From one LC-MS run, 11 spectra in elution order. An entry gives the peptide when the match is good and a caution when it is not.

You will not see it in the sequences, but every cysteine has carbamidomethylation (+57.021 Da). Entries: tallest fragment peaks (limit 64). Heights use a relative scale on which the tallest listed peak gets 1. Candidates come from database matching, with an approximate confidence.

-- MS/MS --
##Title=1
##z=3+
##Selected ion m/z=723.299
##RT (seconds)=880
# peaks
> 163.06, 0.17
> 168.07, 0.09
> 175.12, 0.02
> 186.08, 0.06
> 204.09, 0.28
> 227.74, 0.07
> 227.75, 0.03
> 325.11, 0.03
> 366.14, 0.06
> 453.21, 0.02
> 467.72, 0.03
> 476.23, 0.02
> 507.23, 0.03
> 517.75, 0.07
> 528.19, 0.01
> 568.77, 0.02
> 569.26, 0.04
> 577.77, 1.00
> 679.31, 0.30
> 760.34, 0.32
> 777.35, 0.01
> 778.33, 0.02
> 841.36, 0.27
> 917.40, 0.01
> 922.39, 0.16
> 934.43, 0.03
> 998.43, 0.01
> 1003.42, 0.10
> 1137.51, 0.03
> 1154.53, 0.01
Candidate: unidentified
Measured neutral mass: 2166.875 Da

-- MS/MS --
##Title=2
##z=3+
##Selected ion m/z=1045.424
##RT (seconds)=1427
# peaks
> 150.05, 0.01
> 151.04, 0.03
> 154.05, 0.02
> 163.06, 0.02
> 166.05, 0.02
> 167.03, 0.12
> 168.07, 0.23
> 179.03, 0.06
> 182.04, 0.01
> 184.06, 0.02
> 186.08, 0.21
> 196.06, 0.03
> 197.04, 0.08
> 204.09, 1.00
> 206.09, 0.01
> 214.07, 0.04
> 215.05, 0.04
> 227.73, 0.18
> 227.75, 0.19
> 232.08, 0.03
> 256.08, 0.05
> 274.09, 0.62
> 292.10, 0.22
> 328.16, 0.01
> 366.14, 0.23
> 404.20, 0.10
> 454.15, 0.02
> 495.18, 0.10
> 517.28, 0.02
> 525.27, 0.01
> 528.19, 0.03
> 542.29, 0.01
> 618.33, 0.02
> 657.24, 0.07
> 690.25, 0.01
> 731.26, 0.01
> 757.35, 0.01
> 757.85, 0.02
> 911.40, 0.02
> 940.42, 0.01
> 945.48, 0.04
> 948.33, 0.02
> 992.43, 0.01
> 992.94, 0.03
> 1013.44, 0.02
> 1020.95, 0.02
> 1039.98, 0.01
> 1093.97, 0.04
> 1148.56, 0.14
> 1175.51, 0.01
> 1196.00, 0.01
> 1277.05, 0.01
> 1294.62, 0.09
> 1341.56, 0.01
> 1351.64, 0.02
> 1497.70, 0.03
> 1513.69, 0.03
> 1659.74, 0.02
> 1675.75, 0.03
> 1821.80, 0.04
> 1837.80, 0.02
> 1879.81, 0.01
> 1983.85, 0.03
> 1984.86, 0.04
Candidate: GGN[Glycan:HexNAc4Hex4Fuc1NeuAc2]VTLPCK (90%)
Mods: an N-glycan of composition HexNAc4Hex4Fuc1NeuAc2 on N3 | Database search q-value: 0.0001 | Measured neutral mass: 3133.250 Da | Order taken from the database: G1-V4, P7-K9
Peak annotations: 204.09 -> oxonium HexNAc | 274.09 -> oxonium NeuAc-H2O | 168.07 -> oxonium HexNAc-2H2O | 366.14 -> oxonium HexHexNAc | 292.10 -> oxonium NeuAc | 186.08 -> oxonium HexNAc-H2O | 1148.56 -> Y1 | 404.20 -> y3 | 1294.62 -> Y1+Fuc | 657.24 -> oxonium HexHexNAcNeuAc | 945.48 -> Y0 | 528.19 -> oxonium Hex2HexNAc | 1675.75 -> Y4 | 1513.69 -> Y3 | 1497.70 -> Y2+Fuc | 1351.64 -> Y2 | 618.33 -> y5 | 517.28 -> y4 | 757.85 -> Y3++ M+1 | 1837.80 -> Y5 | 525.27 -> b6-NH3 | 542.29 -> b6 | 757.35 -> Y3++ | 328.16 -> b4

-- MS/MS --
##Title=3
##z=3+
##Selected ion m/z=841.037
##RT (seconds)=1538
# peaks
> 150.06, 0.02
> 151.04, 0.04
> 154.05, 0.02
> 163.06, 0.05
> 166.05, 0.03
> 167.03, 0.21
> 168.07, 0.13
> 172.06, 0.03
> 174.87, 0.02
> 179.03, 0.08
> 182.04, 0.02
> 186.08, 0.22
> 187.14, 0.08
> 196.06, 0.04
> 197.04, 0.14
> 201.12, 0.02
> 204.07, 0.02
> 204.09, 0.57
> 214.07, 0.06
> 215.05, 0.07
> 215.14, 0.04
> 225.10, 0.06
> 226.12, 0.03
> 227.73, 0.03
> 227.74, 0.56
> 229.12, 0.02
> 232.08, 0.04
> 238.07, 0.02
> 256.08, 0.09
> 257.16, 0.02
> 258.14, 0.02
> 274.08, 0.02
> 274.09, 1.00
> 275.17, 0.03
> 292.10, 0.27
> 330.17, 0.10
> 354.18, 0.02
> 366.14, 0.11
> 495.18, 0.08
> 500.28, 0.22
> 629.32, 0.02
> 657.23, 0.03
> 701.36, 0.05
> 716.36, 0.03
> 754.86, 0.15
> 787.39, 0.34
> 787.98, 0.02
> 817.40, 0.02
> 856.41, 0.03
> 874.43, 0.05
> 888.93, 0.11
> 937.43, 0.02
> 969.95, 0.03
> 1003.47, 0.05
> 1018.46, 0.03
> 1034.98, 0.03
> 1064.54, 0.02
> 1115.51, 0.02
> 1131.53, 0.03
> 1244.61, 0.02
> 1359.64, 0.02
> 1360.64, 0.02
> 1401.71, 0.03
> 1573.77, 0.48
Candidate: TLDLQEGTSEPQQK with O-linked sugar of composition HexNAc1Hex1NeuAc2 (+947.323 Da) (unlocalised) (90%)
Measured neutral mass: 2520.089 Da
Peak annotations: 274.09 -> oxonium NeuAc-H2O | 204.09 -> oxonium HexNAc | 1573.77 -> Y0 | 787.39 -> Y0++ | 292.10 -> oxonium NeuAc | 186.08 -> oxonium HexNAc-H2O | 500.28 -> y4 | 168.07 -> oxonium HexNAc-2H2O | 888.93 -> Y1++ | 366.14 -> oxonium HexHexNAc | 330.17 -> b3 | 187.14 -> a2 | 874.43 -> y8 | 1003.47 -> y9 | 215.14 -> b2 | 657.23 -> oxonium HexHexNAcNeuAc | 275.17 -> y2 | 716.36 -> y6 | 226.12 -> internal PQ | 856.41 -> y8-H2O | 1131.53 -> y10 | 229.12 -> internal LD | 629.32 -> y5 | 257.16 -> y2-H2O | 258.14 -> y2-NH3 | 201.12 -> internal LD-CO | 1360.64 -> y12 M+1 | 354.18 -> internal PQQ | 817.40 -> y7 | 1359.64 -> y12 | 1244.61 -> y11

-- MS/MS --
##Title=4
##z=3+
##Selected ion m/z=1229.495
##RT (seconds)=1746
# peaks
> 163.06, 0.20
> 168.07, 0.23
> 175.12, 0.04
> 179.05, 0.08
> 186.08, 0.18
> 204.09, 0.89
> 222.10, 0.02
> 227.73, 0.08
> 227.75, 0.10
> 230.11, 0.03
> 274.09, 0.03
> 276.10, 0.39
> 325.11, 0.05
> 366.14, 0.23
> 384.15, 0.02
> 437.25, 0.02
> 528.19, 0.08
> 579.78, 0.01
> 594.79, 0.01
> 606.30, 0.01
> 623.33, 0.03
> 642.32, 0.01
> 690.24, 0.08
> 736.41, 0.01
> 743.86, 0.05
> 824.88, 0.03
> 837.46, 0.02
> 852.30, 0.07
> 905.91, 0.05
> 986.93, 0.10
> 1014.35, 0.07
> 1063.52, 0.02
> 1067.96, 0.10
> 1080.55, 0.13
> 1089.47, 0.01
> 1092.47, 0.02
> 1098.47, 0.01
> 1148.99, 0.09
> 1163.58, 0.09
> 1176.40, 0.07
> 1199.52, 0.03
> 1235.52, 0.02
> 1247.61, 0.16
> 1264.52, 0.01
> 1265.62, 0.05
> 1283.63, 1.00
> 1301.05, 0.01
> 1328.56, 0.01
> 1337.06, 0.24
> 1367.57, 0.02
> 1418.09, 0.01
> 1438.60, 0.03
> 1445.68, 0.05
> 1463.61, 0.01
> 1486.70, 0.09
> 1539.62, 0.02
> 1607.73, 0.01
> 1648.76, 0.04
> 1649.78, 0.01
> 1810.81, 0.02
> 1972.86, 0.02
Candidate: NETIWYVR with an N-glycan of about 2604 Da, composition not settled, taking the precursor as the M+2 isotope peak (90%)
Measured neutral mass: 3685.463 Da
Peak annotations: 1283.63 -> Y1 | 204.09 -> oxonium HexNAc | 168.07 -> oxonium HexNAc-2H2O | 366.14 -> oxonium HexHexNAc | 186.08 -> oxonium HexNAc-H2O | 1080.55 -> Y0 | 986.93 -> Y5++ | 1486.70 -> Y2 | 528.19 -> oxonium Hex2HexNAc | 743.86 -> Y2++ | 905.91 -> Y4++ | 175.12 -> y1 | 1648.76 -> Y3 | 824.88 -> Y3++ | 623.33 -> y4 | 1972.86 -> Y5 | 837.46 -> y6 | 437.25 -> y3 | 1810.81 -> Y4 | 736.41 -> y5 | 642.32 -> Y1++ | 606.30 -> y4-NH3

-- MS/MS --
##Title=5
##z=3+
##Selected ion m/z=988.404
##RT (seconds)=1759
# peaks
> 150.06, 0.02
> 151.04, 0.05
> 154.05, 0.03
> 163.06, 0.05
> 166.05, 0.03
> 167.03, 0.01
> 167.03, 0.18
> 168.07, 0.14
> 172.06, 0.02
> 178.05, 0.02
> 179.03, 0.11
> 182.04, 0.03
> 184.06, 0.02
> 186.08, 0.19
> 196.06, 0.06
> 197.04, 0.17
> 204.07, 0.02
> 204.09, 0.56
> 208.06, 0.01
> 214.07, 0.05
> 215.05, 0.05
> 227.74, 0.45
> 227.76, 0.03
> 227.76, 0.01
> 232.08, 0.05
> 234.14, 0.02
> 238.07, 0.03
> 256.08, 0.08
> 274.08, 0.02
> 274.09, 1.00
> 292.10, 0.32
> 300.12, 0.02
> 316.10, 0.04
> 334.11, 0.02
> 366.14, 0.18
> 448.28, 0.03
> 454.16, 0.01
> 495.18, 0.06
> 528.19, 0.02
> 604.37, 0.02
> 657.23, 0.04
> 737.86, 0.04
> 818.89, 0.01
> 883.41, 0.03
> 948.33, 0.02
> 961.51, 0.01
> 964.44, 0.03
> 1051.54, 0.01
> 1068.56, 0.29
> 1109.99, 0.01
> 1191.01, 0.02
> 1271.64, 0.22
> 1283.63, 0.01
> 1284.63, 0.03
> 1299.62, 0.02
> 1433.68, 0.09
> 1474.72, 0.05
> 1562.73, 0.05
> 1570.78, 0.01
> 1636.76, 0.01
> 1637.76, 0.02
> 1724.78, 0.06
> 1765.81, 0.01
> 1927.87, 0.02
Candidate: unknown
Measured neutral mass: 2962.190 Da

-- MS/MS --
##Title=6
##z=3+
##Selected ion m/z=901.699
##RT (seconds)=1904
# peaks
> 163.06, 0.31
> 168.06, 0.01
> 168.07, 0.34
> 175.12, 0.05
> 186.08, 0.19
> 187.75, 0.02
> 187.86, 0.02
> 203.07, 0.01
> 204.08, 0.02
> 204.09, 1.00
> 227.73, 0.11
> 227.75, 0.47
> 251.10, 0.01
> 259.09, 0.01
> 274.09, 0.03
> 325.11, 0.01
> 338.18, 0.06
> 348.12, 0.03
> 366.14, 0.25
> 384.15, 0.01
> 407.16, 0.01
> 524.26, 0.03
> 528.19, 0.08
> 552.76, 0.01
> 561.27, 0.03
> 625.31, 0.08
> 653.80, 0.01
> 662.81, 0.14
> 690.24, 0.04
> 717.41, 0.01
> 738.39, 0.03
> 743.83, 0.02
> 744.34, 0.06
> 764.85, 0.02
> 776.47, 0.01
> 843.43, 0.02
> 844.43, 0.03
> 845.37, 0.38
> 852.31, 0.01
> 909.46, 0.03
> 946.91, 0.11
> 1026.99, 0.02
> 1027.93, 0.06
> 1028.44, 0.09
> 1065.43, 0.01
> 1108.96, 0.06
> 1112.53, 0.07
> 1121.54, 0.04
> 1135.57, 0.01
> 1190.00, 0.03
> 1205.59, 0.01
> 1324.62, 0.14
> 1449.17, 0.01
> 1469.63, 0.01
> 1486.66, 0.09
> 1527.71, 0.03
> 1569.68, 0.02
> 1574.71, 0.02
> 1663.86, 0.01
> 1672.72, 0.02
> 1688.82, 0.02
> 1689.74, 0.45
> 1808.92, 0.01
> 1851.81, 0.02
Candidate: DSYPDGN[Glycan:HexNAc2Hex5]ITWYR (90%)
Mods: an N-glycan of composition HexNAc2Hex5 on N7 | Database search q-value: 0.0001 | Measured neutral mass: 2702.075 Da | Order taken from the database: D1-S2, P4-D5, G6-N7
Peak annotations: 204.09 -> oxonium HexNAc | 1689.74 -> Y1 | 845.37 -> Y1++ | 168.07 -> oxonium HexNAc-2H2O | 366.14 -> oxonium HexHexNAc | 186.08 -> oxonium HexNAc-H2O | 946.91 -> Y2++ | 1486.66 -> Y0 | 1028.44 -> Y3++ M+1 | 528.19 -> oxonium Hex2HexNAc | 625.31 -> y4 | 1027.93 -> Y3++ | 1108.96 -> Y4++ | 338.18 -> y2 | 175.12 -> y1 | 1121.54 -> y9 | 348.12 -> b3-H2O | 1190.00 -> Y5++ | 524.26 -> y3 | 909.46 -> y7 | 561.27 -> y9++ | 738.39 -> y5 | 743.83 -> Y0++ | 384.15 -> internal PDGN | 251.10 -> internal SY | 203.07 -> b2 | 552.76 -> y9-NH3++

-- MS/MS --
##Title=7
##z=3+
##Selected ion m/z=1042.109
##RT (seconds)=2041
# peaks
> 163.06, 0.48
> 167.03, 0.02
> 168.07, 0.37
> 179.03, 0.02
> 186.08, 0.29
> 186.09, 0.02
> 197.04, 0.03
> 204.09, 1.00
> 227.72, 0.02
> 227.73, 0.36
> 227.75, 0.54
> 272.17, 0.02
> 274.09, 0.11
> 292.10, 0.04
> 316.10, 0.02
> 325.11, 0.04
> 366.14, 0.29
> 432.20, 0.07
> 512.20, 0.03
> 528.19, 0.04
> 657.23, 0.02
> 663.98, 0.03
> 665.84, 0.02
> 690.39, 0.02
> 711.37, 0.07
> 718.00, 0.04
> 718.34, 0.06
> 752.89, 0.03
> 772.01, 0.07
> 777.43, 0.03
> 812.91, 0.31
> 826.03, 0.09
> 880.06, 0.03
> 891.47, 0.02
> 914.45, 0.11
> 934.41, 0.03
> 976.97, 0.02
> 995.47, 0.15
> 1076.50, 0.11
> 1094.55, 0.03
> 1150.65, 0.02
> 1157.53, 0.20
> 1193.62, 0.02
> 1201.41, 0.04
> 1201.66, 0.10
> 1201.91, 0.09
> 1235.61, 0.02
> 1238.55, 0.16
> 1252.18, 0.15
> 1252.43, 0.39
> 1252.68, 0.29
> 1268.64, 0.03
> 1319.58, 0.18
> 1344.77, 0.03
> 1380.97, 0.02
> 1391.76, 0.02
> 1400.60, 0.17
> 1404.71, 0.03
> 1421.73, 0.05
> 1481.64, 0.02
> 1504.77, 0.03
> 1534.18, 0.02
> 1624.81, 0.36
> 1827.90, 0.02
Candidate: FFHVNSSAFLPR, glycosylated (about 1703 Da of glycan, composition uncertain) (90%)
Measured neutral mass: 3123.305 Da
Peak annotations: 204.09 -> oxonium HexNAc | 168.07 -> oxonium HexNAc-2H2O | 1624.81 -> Y1 | 812.91 -> Y1++ | 366.14 -> oxonium HexHexNAc | 186.08 -> oxonium HexNAc-H2O | 1157.53 -> Y5++ | 995.47 -> Y3++ | 1076.50 -> Y4++ | 914.45 -> Y2++ | 432.20 -> b3 | 711.37 -> Y0++ | 772.01 -> Y5+++ | 718.34 -> Y4+++ M+1 | 1421.73 -> Y0 | 528.19 -> oxonium Hex2HexNAc | 718.00 -> Y4+++ | 777.43 -> y7 | 663.98 -> Y3+++ | 272.17 -> y2 | 690.39 -> y6 | 891.47 -> y8 | 1827.90 -> Y2

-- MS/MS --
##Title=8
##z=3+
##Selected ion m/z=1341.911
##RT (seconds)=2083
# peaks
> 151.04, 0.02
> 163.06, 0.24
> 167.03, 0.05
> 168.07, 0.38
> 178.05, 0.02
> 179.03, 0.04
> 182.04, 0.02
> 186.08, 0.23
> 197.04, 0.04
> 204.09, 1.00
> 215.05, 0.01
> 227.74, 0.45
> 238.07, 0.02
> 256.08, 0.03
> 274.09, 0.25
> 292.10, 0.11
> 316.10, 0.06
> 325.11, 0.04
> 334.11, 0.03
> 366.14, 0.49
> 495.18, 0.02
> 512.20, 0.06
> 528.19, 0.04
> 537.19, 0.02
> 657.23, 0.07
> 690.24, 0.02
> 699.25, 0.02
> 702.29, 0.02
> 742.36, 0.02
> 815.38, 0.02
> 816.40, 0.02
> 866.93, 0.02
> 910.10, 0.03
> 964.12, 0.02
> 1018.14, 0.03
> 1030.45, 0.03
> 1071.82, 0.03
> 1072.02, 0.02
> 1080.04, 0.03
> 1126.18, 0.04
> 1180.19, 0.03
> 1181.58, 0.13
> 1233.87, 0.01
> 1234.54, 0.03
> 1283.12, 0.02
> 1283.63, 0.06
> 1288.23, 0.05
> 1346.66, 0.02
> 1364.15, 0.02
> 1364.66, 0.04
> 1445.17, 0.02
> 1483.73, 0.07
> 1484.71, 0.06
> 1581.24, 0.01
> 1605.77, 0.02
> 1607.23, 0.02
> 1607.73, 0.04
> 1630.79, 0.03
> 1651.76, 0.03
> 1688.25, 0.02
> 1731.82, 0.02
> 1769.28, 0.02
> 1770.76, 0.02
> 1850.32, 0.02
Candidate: LTNVTFPTGVVTNLHGDMDK with an N-glycan of about 1865 Da, composition not settled (90%)
Measured neutral mass: 4022.711 Da
Peak annotations: 204.09 -> oxonium HexNAc | 366.14 -> oxonium HexHexNAc | 168.07 -> oxonium HexNAc-2H2O | 186.08 -> oxonium HexNAc-H2O | 1181.58 -> Y1++ | 1483.73 -> y14 | 1283.63 -> Y2++ M+1 | 1364.66 -> Y3++ M+1 | 528.19 -> oxonium Hex2HexNAc | 1080.04 -> Y0++ | 1630.79 -> y15 | 1030.45 -> y9 | 1283.12 -> Y2++ | 702.29 -> y6 | 1731.82 -> y16 | 742.36 -> y14++ | 1364.15 -> Y3++ | 1445.17 -> Y4++ | 815.38 -> y7

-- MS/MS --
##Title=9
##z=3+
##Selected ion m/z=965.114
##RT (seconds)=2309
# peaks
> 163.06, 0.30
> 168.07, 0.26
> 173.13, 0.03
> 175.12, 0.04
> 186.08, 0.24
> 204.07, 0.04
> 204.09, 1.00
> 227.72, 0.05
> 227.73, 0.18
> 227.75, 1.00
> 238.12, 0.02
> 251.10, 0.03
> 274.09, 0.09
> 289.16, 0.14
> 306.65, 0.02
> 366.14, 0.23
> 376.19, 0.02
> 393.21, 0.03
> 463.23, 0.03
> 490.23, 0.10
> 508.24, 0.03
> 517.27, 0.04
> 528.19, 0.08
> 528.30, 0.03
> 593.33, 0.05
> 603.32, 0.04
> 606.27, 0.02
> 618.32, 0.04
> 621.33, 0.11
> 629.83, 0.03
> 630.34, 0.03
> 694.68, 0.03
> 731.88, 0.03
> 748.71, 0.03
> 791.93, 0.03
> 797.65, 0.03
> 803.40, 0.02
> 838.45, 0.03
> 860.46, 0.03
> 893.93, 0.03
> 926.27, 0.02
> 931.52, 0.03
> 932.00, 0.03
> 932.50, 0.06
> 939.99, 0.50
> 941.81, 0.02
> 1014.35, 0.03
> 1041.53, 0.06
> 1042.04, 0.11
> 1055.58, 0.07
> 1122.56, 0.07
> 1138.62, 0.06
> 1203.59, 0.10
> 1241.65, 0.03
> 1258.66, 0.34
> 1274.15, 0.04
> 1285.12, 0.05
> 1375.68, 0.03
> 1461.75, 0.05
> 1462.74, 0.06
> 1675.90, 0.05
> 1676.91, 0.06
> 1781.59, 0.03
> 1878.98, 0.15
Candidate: LSYSGIPLN[Glycan:HexNAc2Hex5]LTLDNR with an M+1 precursor (90%)
Mods: an N-glycan of composition HexNAc2Hex5 on N9 | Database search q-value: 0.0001 | Measured neutral mass: 2892.320 Da (M+1 peak) | Order taken from the database: L1-G5, P7-L10, L12-D13
Peak annotations: 204.09 -> oxonium HexNAc | 939.99 -> Y1++ | 168.07 -> oxonium HexNAc-2H2O | 186.08 -> oxonium HexNAc-H2O | 366.14 -> oxonium HexHexNAc | 1878.98 -> Y1 | 289.16 -> y2 | 621.33 -> b6 | 1042.04 -> Y2++ M+1 | 490.23 -> b5-H2O | 1203.59 -> Y4++ | 528.19 -> oxonium Hex2HexNAc | 1122.56 -> Y3++ | 1055.58 -> y9 | 1676.91 -> Y0 M+1 | 1041.53 -> Y2++ | 1675.90 -> Y0 | 593.33 -> a6 | 618.32 -> y5 | 517.27 -> y4 | 603.32 -> b6-H2O | 175.12 -> y1 | 508.24 -> b5 | 251.10 -> internal SY | 173.13 -> a2 | 528.30 -> y9++ | 838.45 -> Y0++ | 748.71 -> Y3+++

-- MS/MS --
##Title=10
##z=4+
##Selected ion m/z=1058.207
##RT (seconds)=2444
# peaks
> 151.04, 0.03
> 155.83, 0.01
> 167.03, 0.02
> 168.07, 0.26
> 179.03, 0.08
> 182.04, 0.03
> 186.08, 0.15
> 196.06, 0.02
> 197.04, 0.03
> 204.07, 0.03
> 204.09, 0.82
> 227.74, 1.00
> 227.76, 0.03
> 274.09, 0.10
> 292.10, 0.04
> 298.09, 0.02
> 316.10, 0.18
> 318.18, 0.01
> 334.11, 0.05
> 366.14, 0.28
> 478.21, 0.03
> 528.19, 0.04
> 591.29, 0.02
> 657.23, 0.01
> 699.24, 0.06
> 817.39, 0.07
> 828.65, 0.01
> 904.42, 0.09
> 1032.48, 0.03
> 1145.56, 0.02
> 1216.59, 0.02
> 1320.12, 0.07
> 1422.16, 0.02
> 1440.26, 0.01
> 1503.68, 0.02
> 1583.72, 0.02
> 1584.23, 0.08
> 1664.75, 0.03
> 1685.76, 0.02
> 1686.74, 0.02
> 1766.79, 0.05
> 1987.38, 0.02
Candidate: SLGEVN[Glycan:HexNAc5Hex3NeuAc1]FTATAEALQSPELCGNK with an M+1 precursor (90%)
Mods: an N-glycan of composition HexNAc5Hex3NeuAc1 on N6 | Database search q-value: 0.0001 | Measured neutral mass: 4228.799 Da (M+1 peak) | Order taken from the database: S1-E12, P17-E18, G21-K23
Peak annotations: 204.09 -> oxonium HexNAc | 366.14 -> oxonium HexHexNAc | 168.07 -> oxonium HexNAc-2H2O | 186.08 -> oxonium HexNAc-H2O | 274.09 -> oxonium NeuAc-H2O | 904.42 -> y8 | 1584.23 -> Y4++ M+1 | 1320.12 -> Y1++ | 817.39 -> y7 | 528.19 -> oxonium Hex2HexNAc | 292.10 -> oxonium NeuAc | 478.21 -> y4 | 1664.75 -> Y5++ | 1032.48 -> y9 | 1583.72 -> Y4++ | 1145.56 -> y10 | 1216.59 -> y11 | 591.29 -> y5 | 657.23 -> oxonium HexHexNAcNeuAc | 318.18 -> y3

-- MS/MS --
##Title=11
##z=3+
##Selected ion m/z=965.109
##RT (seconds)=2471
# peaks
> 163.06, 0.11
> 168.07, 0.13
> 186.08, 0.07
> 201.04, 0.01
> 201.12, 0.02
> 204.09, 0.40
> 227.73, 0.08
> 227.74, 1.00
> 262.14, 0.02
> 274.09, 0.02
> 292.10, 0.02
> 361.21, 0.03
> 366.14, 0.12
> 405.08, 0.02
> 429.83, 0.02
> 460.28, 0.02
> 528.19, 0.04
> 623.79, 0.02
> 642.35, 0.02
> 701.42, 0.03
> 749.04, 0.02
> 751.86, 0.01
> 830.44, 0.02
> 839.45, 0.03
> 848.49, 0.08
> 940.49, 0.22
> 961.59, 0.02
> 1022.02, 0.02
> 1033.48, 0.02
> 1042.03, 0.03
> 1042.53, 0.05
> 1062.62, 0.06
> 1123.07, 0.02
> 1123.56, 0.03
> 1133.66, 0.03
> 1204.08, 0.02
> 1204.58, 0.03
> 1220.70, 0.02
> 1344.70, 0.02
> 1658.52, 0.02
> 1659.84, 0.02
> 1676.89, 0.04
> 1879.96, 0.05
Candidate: DLNNSATIFLQVVDK, glycosylated (about 1216 Da of glycan, composition uncertain) (90%)
Measured neutral mass: 2892.305 Da
Peak annotations: 204.09 -> oxonium HexNAc | 940.49 -> Y1++ | 168.07 -> oxonium HexNAc-2H2O | 366.14 -> oxonium HexHexNAc | 848.49 -> y7 | 186.08 -> oxonium HexNAc-H2O | 1062.62 -> y9 | 1879.96 -> Y1 | 1042.53 -> Y2++ M+1 | 1676.89 -> Y0 | 528.19 -> oxonium Hex2HexNAc | 701.42 -> y6 | 1133.66 -> y10 | 1042.03 -> Y2++ | 1204.58 -> Y4++ M+1 | 361.21 -> y3 | 460.28 -> y4 | 749.04 -> Y3+++ | 1220.70 -> y11 | 201.12 -> a2 | 262.14 -> y2 | 1123.07 -> Y3++ | 1204.08 -> Y4++

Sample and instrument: The protein sample was treated with trypsin for digestion. Fragmentation mode: HCD.